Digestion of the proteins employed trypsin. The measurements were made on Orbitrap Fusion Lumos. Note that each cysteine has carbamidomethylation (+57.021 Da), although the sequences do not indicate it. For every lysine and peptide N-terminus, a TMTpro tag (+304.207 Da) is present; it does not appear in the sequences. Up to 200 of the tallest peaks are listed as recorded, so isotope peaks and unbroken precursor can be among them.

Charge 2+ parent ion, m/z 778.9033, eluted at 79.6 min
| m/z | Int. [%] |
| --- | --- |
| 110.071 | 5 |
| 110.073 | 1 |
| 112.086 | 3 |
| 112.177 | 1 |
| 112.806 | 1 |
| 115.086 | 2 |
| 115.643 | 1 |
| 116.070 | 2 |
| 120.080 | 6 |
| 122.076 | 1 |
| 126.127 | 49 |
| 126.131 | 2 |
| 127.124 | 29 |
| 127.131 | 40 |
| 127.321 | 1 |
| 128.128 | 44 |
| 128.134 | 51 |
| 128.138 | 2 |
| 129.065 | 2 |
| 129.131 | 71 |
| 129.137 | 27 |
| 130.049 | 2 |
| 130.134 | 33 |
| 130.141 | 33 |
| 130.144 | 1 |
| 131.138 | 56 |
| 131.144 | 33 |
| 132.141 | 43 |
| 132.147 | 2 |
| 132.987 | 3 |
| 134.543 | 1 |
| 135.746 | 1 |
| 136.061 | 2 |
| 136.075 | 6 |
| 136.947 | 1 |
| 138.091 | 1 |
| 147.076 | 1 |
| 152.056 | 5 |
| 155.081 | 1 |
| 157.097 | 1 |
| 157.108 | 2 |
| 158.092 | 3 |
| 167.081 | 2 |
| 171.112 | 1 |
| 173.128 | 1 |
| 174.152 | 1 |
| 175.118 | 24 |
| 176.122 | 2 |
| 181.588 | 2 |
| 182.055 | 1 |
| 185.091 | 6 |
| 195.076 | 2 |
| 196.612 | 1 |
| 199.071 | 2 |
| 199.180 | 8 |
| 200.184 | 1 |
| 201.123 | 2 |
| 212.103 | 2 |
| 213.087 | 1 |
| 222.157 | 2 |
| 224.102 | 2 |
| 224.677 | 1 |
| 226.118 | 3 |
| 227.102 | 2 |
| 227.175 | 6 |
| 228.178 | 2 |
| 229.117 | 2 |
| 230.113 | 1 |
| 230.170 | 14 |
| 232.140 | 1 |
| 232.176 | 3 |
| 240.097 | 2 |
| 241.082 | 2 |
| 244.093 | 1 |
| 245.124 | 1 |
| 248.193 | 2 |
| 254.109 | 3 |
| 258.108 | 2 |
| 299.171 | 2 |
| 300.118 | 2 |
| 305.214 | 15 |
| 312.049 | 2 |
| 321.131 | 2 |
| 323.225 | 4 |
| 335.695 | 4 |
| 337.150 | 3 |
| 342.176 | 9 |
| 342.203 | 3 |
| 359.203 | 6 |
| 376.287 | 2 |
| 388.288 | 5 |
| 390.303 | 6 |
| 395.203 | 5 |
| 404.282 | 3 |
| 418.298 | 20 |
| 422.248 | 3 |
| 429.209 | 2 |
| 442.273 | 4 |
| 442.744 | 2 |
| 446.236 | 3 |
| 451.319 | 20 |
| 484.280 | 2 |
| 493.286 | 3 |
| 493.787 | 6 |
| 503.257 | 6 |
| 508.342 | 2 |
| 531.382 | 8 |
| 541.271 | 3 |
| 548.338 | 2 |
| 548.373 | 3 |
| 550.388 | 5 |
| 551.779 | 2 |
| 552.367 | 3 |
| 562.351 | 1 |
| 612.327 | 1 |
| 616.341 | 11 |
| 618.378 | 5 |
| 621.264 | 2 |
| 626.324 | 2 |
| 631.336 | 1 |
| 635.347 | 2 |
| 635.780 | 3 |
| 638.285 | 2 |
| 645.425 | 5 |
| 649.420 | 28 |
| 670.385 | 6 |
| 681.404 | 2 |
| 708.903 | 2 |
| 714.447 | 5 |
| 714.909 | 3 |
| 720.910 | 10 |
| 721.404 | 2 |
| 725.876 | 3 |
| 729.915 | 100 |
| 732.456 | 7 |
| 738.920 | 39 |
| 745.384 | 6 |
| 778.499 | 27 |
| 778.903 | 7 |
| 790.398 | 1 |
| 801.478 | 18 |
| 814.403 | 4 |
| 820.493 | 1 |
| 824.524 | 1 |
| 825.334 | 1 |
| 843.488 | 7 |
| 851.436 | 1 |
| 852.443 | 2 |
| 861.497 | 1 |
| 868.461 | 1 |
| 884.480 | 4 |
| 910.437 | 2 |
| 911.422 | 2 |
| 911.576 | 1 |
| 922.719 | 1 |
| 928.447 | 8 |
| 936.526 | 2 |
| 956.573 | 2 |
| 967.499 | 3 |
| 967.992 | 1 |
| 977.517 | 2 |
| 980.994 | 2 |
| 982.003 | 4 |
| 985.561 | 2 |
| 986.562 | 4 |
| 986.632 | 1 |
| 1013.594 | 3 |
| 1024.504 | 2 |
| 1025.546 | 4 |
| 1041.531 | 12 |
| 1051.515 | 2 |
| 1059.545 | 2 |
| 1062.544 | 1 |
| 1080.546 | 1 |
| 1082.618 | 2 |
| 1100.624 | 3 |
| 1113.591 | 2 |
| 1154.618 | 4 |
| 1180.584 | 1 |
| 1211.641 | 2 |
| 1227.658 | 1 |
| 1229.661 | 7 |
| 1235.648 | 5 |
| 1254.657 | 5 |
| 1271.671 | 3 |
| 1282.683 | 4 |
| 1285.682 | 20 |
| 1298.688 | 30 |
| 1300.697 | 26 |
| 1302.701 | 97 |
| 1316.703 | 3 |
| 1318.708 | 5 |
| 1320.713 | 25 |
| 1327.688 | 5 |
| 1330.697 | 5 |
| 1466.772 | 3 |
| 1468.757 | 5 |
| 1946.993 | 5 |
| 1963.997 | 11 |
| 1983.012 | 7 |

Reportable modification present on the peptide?
Yes. Modification entry: phosphorylation on S4.

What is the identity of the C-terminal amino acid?
It is arginine (R).

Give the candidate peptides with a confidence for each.
LINS[Phospho]ELGSPSR [almost certain]

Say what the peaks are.
175.12 -> y1; 359.20 -> y3; 446.24 -> y4; 503.26 -> y5; 616.34 -> y6; 745.38 -> y7; 418.30 -> b1; 531.38 -> b2; 645.43 -> b3; 157.11 -> y1-H2O; 158.09 -> y1-NH3; 245.12 -> y2-NH3; 342.18 -> y3-NH3; 429.21 -> y4-NH3; 814.40 -> y8-H3PO4; 928.45 -> y9-H3PO4; 1041.53 -> y10-H3PO4; 714.45 -> b4-H3PO4; 843.49 -> b5-H3PO4; 956.57 -> b6-H3PO4; 1013.59 -> b7-H3PO4; 1100.62 -> b8-H3PO4; 1180.58 -> b8-H2O; 390.30 -> a1; 729.92 -> prec-H3PO4(2+); 778.90 -> prec(2+); 112.09 -> imm R-NH3; 305.21 -> intact tag; 126.13 -> reporter ion; 126.13 -> reporter ion; 127.12 -> reporter ion; 127.13 -> reporter ion; 128.13 -> reporter ion; 128.13 -> reporter ion; 128.14 -> reporter ion; 129.13 -> reporter ion; 129.14 -> reporter ion; 130.13 -> reporter ion; 130.14 -> reporter ion; 130.14 -> reporter ion; 131.14 -> reporter ion; 131.14 -> reporter ion; 132.14 -> reporter ion; 132.15 -> reporter ion; 176.12 -> y1 13C

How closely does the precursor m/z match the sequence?
Calc. m/z 778.9039, error -0.7 ppm.

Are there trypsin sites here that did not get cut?
Zero.

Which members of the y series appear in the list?
y1, y3, y4, y5, y6 and y7.

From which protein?
Heparan-alpha-glucosaminide N-acetyltransferase (Hgsnat, Q3UDW8), residues 231 to 241.